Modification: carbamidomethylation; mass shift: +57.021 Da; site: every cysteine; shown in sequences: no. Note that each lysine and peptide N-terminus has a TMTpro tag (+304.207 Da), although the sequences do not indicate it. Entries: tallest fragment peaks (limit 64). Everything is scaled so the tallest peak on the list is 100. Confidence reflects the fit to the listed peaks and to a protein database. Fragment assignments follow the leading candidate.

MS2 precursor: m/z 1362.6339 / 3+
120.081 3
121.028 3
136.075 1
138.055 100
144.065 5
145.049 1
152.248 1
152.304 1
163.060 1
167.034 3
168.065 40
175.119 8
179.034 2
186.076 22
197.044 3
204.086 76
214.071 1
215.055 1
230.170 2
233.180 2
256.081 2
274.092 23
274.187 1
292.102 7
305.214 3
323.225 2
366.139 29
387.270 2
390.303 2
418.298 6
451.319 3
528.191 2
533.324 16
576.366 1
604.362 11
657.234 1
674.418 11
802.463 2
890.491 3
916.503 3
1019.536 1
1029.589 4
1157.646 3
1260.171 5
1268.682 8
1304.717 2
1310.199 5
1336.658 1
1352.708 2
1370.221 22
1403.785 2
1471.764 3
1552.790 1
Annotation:
mz,ion
175.12,y1 +R
274.19,y2 +V
387.27,y3 +L
674.42,y6 +STV
890.49,y8 +TD
1019.54,y9 +E
418.30,b1 +L
533.32,b2 +D
604.36,b3 +A
802.46,b5 +PT
916.50,b6 +N
1029.59,b7 +L
1157.65,b8 +Q
1304.72,b9 +F
1403.79,b10 +V
390.30,a1
576.37,a3
138.06,HexNAc fragment oxonium
144.07,HexNAc fragment oxonium
168.07,HexNAc-2H2O oxonium
186.08,HexNAc-H2O oxonium
204.09,HexNAc oxonium
274.09,NeuAc-H2O oxonium
292.10,NeuAc oxonium
366.14,HexHexNAc oxonium
528.19,Hex2HexNAc oxonium
657.23,HexHexNAcNeuAc oxonium
1268.68,Y0 2+
1370.22,Y1 2+
1471.76,Y2 2+
1552.79,Y3 2+
120.08,immonium F
305.21,tag ion
Top hit: LDAPTNLQFVN[+1548.5448]ETDSTVLVR picked at isotope +1
Chance of being right: 0.90
Molecular formula: C164[13C]7H279N31[15N]2O80
Share of listed intensity explained: 91%
Bonds covered: 15 of 19
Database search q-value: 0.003
Organism: Homo sapiens

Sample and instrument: This sample is of Homo sapiens origin. Proteolysis: trypsin. For these measurements the instrument was Orbitrap Exploris 480 and fragmentation was done by HCD.